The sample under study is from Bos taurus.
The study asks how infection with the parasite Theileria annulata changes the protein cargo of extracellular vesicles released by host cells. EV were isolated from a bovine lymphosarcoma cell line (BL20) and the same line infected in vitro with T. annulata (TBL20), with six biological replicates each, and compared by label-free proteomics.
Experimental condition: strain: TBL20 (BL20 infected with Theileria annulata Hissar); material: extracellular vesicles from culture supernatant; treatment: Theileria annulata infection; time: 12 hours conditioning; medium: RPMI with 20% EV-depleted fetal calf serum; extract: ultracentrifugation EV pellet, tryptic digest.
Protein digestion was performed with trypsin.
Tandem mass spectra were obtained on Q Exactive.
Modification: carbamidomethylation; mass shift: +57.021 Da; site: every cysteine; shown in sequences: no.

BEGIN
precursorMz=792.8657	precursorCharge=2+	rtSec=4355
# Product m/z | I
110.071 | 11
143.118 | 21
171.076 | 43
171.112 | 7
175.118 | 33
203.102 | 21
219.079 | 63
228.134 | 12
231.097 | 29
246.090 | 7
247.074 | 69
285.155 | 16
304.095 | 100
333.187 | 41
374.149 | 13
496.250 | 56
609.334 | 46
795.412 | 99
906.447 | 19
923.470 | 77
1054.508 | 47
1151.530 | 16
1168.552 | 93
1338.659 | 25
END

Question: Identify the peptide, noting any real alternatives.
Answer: DMGLNMQWLYSAR - 0.99

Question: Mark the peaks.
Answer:
| m/z | ion |
|---|---|
| 143.12 | int GL-CO |
| 171.11 | int GL |
| 175.12 | y(1) |
| 219.08 | a(2) |
| 228.13 | int LN |
| 246.09 | int NM |
| 247.07 | b(2) |
| 285.16 | int GLN |
| 304.10 | b(3) |
| 333.19 | y(3) |
| 374.15 | int NMQ |
| 496.25 | y(4) |
| 609.33 | y(5) |
| 795.41 | y(6) |
| 906.45 | y(7)-NH3 |
| 923.47 | y(7) |
| 1054.51 | y(8) |
| 1151.53 | y(9)-NH3 |
| 1168.55 | y(9) |
| 1338.66 | y(11) |

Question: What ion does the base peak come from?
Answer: That peak, m/z 304.095, is b(3): the first 3 residues (DMG), charge 1+.

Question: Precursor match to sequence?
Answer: The error is -3.5 ppm relative to the theoretical m/z of 792.8685.

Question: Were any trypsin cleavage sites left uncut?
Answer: No site was missed.